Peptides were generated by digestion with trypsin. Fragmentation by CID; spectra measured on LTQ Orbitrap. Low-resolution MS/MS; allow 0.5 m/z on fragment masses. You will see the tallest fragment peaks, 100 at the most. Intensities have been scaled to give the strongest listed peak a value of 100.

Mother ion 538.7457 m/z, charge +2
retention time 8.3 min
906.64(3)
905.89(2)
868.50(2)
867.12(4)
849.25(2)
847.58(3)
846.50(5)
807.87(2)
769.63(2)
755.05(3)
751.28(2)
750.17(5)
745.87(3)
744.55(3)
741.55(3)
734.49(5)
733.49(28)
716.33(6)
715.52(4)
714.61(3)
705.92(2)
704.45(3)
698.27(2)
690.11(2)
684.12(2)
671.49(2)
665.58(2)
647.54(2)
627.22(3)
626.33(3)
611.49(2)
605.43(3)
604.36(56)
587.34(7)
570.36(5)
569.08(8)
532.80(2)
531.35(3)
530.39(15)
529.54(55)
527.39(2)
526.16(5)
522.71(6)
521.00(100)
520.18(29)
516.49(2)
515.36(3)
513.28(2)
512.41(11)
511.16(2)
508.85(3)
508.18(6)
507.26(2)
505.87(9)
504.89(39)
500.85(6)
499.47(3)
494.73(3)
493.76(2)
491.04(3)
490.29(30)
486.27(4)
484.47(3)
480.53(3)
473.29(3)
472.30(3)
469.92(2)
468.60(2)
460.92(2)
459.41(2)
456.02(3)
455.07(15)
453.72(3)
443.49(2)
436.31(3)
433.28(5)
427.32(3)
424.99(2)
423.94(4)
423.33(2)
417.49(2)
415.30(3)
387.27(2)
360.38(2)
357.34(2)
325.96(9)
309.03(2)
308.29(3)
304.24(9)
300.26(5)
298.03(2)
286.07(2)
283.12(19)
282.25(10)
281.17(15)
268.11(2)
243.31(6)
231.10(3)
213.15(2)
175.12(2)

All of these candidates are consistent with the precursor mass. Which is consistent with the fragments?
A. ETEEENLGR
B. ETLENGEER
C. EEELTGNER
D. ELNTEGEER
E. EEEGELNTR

Answer: B
Ion types: b and y; matched: 6 for A, 11 for B, 3 for C, 9 for D and 1 for E.

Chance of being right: 0.99
Assignments:
213.15 → b2-H2O
231.10 → b2
304.24 → y2
433.28 → y3
472.30 → y4-H2O
490.29 → y4
529.54 → prec-H2O++
570.36 → b5-NH3
604.36 → y5
605.43 → y5 isotope
626.33 → b6-H2O
716.33 → y6-NH3
733.49 → y6
734.49 → y6 isotope
846.50 → y7
847.58 → y7 isotope